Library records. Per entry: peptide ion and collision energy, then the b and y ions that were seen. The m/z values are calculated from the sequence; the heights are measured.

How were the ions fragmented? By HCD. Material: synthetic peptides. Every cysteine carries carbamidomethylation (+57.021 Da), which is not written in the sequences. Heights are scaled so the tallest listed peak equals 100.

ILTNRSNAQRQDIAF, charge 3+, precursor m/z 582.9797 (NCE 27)
166.086 51 y1
227.175 11 b2
237.123 20 y2
699.366 64 b12^2+
710.358 4 y12^2+
755.908 60 b13^2+
760.882 87 y13^2+
791.426 100 b14^2+
817.424 23 y14^2+

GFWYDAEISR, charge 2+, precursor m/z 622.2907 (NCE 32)
175.119 10 y1
205.097 8 b2
262.151 10 y2
375.235 15 y3
391.176 13 b3
504.278 13 y4
520.246 2 y8^2+
575.315 43 y5
690.342 81 y6
853.405 100 y7
1039.484 32 y8

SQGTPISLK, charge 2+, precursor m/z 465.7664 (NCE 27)
147.113 5 y1
216.098 60 b2
260.197 3 y2
273.119 7 b3
279.186 3 y5^2+
347.229 12 y3
374.167 5 b4
422.250 3 y8^2+
460.313 1 y4
557.366 37 y5
658.413 7 y6
715.435 100 y7

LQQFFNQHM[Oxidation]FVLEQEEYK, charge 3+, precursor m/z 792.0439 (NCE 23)
147.113 4 y1
242.150 65 b2
310.176 4 y2
370.208 16 b3
439.219 1 y3
517.277 6 b4
595.774 1 b9^2+
664.345 4 b5
669.308 5 b10^2+
696.320 5 y5
718.843 9 b11^2+
734.842 5 y11^2+
775.385 7 b12^2+
778.388 1 b6
798.872 4 y12^2+
825.362 9 y6
855.893 16 y13^2+
929.427 24 y14^2+
938.447 17 y7
1002.962 45 y15^2+
1037.515 4 y8
1066.991 100 y16^2+
1131.020 1 y17^2+
1184.583 5 y9

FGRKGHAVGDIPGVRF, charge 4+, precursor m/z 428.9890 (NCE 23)
166.086 2 y1
288.169 80 y5^2+
342.514 5 b10^3+
377.709 2 b7^2+
421.256 3 y3
427.243 3 b8^2+
455.754 1 b9^2+
478.277 26 y4
513.267 100 b10^2+
569.809 60 b11^2+
575.330 37 y5

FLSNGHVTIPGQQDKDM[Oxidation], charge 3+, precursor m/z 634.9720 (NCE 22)
166.053 7 y1
261.160 8 b2
281.080 1 y2
326.634 1 y5^2+
390.663 2 y6^2+
409.175 1 y3
428.719 4 b8^2+
467.700 100 y8^2+
485.261 5 b9^2+
524.202 4 y4
626.328 4 b12^2+
652.261 7 y5
755.383 1 b7
780.319 1 y6
821.878 18 y15^2+
837.341 4 y7
856.431 5 b8
878.420 2 y16^2+
934.393 11 y8
969.515 20 b9

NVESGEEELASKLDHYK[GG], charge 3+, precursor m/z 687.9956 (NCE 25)
214.119 20 b2
261.156 2 y1
343.161 6 b3
424.219 4 y2
430.193 1 b4
561.278 3 y3
676.305 3 y4
723.865 3 y11^2+
788.386 3 y12^2+
789.389 2 y5
816.897 12 y13^2+
860.413 40 y14^2+
917.484 2 y6
924.934 100 y15^2+
974.468 3 y16^2+
1004.516 3 y7
1075.553 3 y8
1188.637 1 y9

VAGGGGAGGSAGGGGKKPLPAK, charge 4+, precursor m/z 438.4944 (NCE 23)
147.113 2 y1
171.113 29 b2
228.134 2 b3
263.173 2 y5^2+
285.156 1 b4
315.203 5 y3
337.210 2 y11^3+
342.177 1 b5
360.889 9 y12^3+
389.900 15 y13^3+
399.199 23 b6
408.907 14 y14^3+
427.914 24 y15^3+
448.290 1 y9^2+
451.593 5 y16^3+
470.236 10 b7
470.600 3 y17^3+
476.801 7 y10^2+
489.607 9 y18^3+
505.311 68 y11^2+
508.614 9 y19^3+
525.340 5 y5
527.257 5 b8
527.622 41 y20^3+
540.830 64 y12^2+
551.301 33 y21^3+
584.346 35 y13^2+
612.857 37 y14^2+
641.367 100 y15^2+
671.311 4 b10
676.886 13 y16^2+
705.397 8 y17^2+
733.907 7 y18^2+
762.418 4 y19^2+
790.929 2 y20^2+

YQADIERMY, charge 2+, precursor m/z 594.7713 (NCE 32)
182.081 3 y1
292.129 31 b2
313.122 2 y2
363.166 4 b3
469.223 10 y3
478.193 2 b4
504.234 15 b8^2+
598.265 16 y4
711.349 32 y5
826.376 27 y6
876.421 2 b7
897.413 100 y7
1007.461 2 b8
1025.472 7 y8

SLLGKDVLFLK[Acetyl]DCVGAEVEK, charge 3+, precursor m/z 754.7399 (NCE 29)
147.113 18 y1
201.123 26 b2
276.155 22 y2
314.207 3 b3
375.224 18 y3
499.324 4 b5
504.266 14 y4
575.304 10 y5
588.782 17 y10^2+
614.351 9 b6
632.325 84 y6
645.324 13 y11^2+
713.419 29 b7
718.858 8 y12^2+
731.393 31 y7
826.503 46 b8
891.424 38 y8
973.572 46 b9
975.006 13 y17^2+
1006.451 100 y9
1031.548 13 y18^2+
1086.656 30 b10
1176.557 45 y10
1289.641 15 y11
1436.709 4 y12

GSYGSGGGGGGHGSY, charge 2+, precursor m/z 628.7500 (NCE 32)
145.061 14 b2
182.081 15 y1
269.113 4 y2
308.124 19 b3
326.135 1 y3
365.146 20 b4
374.654 2 y9^2+
403.165 5 y10^2+
446.681 8 y11^2+
452.178 7 b5
463.194 19 y4
466.186 16 b12^2+
475.192 6 y12^2+
509.199 3 b6
520.215 11 y5
538.213 2 b14^2+
556.723 25 y13^2+
566.221 1 b7
577.237 10 y6
600.239 2 y14^2+
634.258 15 y7
691.279 27 y8
748.301 41 y9
805.322 85 y10
892.354 62 y11
931.365 25 b12
949.376 100 y12
988.387 2 b13
1112.439 8 y13

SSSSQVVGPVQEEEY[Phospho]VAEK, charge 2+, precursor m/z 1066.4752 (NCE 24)
347.193 8 y3
446.261 3 y4
477.194 11 b5
576.262 36 b6
675.331 42 b7
732.352 12 b8
778.848 7 y13^2+
828.382 10 y14^2+
892.411 9 y15^2+
928.473 6 b10
935.927 2 y16^2+
979.443 9 y17^2+
1204.477 3 y9
1400.598 30 y11
1457.620 100 y12
1556.688 31 y13
1655.756 9 y14